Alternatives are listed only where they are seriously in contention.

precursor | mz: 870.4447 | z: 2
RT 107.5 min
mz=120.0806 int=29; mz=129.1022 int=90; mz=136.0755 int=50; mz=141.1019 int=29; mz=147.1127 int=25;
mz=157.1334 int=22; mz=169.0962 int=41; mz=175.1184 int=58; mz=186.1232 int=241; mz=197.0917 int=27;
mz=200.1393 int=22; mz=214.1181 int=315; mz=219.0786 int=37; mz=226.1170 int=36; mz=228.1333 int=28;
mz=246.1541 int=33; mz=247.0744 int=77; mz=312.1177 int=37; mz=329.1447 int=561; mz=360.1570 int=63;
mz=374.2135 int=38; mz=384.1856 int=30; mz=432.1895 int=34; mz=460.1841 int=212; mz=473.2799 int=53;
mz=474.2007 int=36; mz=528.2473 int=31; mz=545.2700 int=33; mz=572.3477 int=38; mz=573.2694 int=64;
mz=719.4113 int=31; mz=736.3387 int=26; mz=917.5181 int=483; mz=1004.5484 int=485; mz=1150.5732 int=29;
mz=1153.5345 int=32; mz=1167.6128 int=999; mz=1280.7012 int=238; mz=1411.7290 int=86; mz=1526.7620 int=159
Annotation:
  175.1184 y1
  246.1541 y2
  374.2135 y3
  473.2799 y4
  572.3477 y5
  719.4113 y6
  917.5181 y8
  1004.5484 y9
  1167.6128 y10
  1280.7012 y11
  1411.7290 y12
  1526.7620 y13
  214.1181 b2
  329.1447 b3
  460.1841 b4
  573.2694 b5
  197.0917 b2-NH3
  312.1177 b3-NH3
  186.1232 a2
  432.1895 a4
  545.2700 a5
  200.1393 int. VQ-CO
  219.0786 int. DM-CO
  228.1333 int. VQ
  247.0744 int. DM
  360.1570 int. DMI
  120.0806 immonium F
  136.0755 immonium Y
Top hit: NVDMIYSPTFVVQAR - 99%
Formula: C78H122N20O23S | Theoretical neutral mass: 1738.8712 Da | Precursor error: +2.1 ppm | Cleavages seen: 12 of 14 | Protein: Carboxylesterase (BATR1942_14775, A0ABN3ZEH5) | Taxon: Bacillus atrophaeus | Measured neutral mass: 1738.875 Da | Order not shown by the fragments: N1-V2, P8-T9

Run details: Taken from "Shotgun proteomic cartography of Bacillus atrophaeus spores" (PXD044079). Species: Bacillus atrophaeus ATCC 9372. Experimental condition: strain: ATCC 9372; material: spores; extract: SDS-PAGE single band, trypsin digest. Digestion of the proteins employed trypsin. MS/MS acquired on Q Exactive HF.